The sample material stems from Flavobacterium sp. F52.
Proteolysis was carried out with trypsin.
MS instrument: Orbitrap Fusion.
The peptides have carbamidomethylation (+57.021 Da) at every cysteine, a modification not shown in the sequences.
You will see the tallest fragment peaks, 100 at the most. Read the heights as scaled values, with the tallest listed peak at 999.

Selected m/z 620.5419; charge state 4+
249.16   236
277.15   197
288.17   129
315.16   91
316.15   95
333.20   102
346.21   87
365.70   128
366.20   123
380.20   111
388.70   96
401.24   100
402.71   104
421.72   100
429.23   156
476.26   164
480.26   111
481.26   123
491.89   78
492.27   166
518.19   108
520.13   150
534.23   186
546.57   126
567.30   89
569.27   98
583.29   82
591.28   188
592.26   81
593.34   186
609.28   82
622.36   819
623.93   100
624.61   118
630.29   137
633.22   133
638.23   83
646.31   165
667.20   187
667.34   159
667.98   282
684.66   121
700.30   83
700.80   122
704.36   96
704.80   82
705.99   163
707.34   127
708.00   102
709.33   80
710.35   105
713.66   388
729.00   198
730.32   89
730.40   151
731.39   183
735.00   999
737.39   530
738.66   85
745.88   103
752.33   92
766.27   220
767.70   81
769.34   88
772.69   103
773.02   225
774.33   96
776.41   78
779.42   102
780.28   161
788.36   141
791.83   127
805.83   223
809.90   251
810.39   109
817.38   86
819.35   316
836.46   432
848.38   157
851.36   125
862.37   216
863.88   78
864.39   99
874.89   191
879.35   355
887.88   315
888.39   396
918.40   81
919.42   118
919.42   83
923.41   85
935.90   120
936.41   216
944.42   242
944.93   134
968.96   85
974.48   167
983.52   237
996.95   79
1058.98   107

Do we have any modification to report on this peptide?
Yes, namely oxidation on M10.

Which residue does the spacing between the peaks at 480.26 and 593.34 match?
Observed difference: 113.08. Matching residue: leucine or isoleucine (L/I). Residue mass: 113.08.

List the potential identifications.
#1 YLSDILHTHM(+15.99)DYDEHLFWK (prob. 90%)

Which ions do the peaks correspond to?
249.16 (a2+), 277.15 (b2+), 316.15 (internal LSD), 333.20 (y2+), 365.70 (y5++), 421.72 (b7++), 429.23 (internal LSDI), 480.26 (y3+), 546.57 (y12+++), 569.27 (y8++), 592.26 (y13+++), 593.34 (y4+), 700.30 (y10++), 700.80 (y10++ 13C), 705.99 (y16+++), 730.40 (y5+), 735.00 (y17+++), 772.69 (y18+++), 773.02 (y18+++ 13C), 819.35 (y12++), 887.88 (y13++), 888.39 (y13++ 13C), 935.90 (y14-NH3++), 936.41 (y14-NH3++ 13C), 944.42 (y14++), 974.48 (y7+)
Probably mixed in: INCEDFVFVDPQHLK, charge 3, m/z 620.97; its peaks: 622.36 (y5+), 737.39 (y6+), 836.46 (y7+), 983.52 (y8+)